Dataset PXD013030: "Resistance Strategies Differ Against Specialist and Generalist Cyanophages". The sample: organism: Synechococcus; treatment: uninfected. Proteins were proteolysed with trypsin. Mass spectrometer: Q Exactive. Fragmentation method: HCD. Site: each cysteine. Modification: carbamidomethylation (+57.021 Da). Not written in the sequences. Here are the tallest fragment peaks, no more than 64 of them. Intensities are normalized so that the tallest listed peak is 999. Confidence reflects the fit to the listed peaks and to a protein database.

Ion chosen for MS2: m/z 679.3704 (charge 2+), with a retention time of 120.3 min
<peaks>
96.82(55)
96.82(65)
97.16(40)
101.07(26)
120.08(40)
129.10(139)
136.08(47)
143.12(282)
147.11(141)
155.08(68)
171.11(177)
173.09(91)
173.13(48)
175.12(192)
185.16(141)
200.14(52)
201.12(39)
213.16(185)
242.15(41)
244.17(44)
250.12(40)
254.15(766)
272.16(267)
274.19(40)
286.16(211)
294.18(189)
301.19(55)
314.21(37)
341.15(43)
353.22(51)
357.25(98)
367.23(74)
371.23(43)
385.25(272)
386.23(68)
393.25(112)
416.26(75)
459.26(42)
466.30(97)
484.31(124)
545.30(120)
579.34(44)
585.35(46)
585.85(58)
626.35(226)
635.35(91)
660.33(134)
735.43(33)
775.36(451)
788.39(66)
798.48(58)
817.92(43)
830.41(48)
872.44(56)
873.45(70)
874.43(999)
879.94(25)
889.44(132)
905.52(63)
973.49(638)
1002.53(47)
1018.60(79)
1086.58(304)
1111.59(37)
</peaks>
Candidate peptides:
  ATVLVVDDEAAVR (0.99)
Backbone bonds with an ion: 10 of 12
Annotated peaks: 874.43 = y8 | 254.15 = b3-H2O | 973.49 = y9 | 775.36 = y7 | 1086.58 = y10 | 143.12 = internal AV-CO | 385.25 = b4 | 272.16 = b3 | 175.12 = y1 | 213.16 = internal VL | 171.11 = internal AV | 185.16 = internal VL-CO | 660.33 = y6 | 484.31 = b5 | 545.30 = y5 | 357.25 = a4 | 466.30 = b5-H2O | 173.09 = b2 | 416.26 = y4 | 367.23 = b4-H2O | 155.08 = b2-H2O | 173.13 = internal TV-CO | 244.17 = a3 | 242.15 = internal AAV | 274.19 = y2 | 201.12 = internal TV | 314.21 = internal TVL